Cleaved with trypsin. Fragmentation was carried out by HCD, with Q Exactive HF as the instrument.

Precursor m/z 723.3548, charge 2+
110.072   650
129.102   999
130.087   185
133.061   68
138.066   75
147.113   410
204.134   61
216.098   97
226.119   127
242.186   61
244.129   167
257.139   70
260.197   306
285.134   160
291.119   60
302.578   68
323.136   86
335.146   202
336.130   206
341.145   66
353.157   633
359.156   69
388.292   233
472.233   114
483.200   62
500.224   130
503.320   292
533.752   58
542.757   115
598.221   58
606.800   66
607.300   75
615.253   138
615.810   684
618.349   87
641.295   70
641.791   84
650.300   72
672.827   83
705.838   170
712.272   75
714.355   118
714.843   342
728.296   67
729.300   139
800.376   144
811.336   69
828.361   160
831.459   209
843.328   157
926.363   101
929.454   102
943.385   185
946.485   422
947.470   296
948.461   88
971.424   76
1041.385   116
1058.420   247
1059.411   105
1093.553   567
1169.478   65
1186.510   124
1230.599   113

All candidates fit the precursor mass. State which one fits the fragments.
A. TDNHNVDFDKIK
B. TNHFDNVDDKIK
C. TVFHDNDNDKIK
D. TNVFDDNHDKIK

B
b and y ions matched: 10 for A, 21 for B, 9 for C and 12 for D.

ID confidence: 0.99
Assignments: 147.113 is y1+; 260.197 is y2+; 388.292 is y3+; 503.320 is y4+; 618.349 is y5+; 831.459 is y7+; 946.485 is y8+; 1093.553 is y9+; 1230.599 is y10+; 615.810 is y10++; 672.827 is y11++; 216.098 is b2+; 353.157 is b3+; 500.224 is b4+; 615.253 is b5+; 729.300 is b6+; 828.361 is b7+; 943.385 is b8+; 1058.420 is b9+; 1186.510 is b10+; 650.300 is b11++; 129.102 is y1-H2O+; 130.087 is y1-NH3+; 242.186 is y2-H2O+; 929.454 is y8-NH3+; 606.800 is y10-H2O++; 607.300 is y10-NH3++; 335.146 is b3-H2O+; 336.130 is b3-NH3+; 483.200 is b4-NH3+; 598.221 is b5-NH3+; 712.272 is b6-NH3+; 811.336 is b7-NH3+; 926.363 is b8-NH3+; 1041.385 is b9-NH3+; 1169.478 is b10-NH3+; 641.295 is b11-H2O++; 641.791 is b11-NH3++; 472.233 is a4+; 714.355 is precursor-H2O++; 714.843 is precursor-NH3++; 244.129 is internal DK; 257.139 is internal HF-CO; 285.134 is internal HF; 359.156 is internal DDK; 110.072 is H immonium